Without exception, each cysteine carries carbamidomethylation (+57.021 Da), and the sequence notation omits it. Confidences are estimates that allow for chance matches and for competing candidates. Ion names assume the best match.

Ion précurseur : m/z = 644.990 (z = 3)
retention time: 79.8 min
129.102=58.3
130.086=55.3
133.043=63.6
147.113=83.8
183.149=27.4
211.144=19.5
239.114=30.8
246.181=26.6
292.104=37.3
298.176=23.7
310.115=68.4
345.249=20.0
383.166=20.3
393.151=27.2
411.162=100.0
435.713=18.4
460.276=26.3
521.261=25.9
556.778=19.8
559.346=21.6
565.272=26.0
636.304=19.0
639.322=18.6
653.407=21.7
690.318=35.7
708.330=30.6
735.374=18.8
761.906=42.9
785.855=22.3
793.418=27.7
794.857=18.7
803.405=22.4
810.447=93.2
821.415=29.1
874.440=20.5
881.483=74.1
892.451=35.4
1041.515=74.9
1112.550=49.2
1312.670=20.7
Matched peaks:
147.113,y1 +K
246.181,y2 +V
345.249,y3 +V
460.276,y4 +D
559.346,y5 +V
810.447,y8 +GGH
881.483,y9 +A
1041.515,y10 +C
521.261,y10++
1112.550,y11 +A
556.778,y11++
1312.670,y13 +SL
761.906,y15++ +PL
310.115,b3 +GDH
411.162,b4 +T
708.330,b7 +PLS
821.415,b8 +L
892.451,b9 +A
794.857,b16++
129.102,y1-H2O
130.086,y1-NH3
793.418,y8-NH3
292.104,b3-H2O
393.151,b4-H2O
690.318,b7-H2O
803.405,b8-H2O
874.440,b9-H2O
785.855,b16-H2O++
383.166,a4
183.149,internal-PL-CO
211.144,internal-PL
239.114,internal-HT
298.176,internal-PLS
133.043,immonium C(cam)
Best hit: GDHTPLSLACAGGHVDVVK
How sure: high
Mods: only the fixed ones
Chemical formula: C82H133N25O27S
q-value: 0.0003
Measured neutral mass: 1931.948 Da

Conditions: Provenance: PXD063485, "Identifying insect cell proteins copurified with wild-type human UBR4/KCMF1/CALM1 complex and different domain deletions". The sample was sourced from Trichoplusia ni. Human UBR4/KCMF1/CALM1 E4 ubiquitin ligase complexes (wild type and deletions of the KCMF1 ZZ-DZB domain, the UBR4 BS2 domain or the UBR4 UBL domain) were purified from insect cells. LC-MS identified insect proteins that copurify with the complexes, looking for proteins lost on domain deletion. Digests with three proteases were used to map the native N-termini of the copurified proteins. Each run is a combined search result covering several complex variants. Sample details: strain: High Five cells; material: purified recombinant human UBR4/KCMF1/CALM1 complex with copurified insect proteins; extract: HisTrap affinity and size-exclusion purification. Digest: trypsin. Peptides were fragmented with HCD and the spectra were recorded on Orbitrap Exploris 480.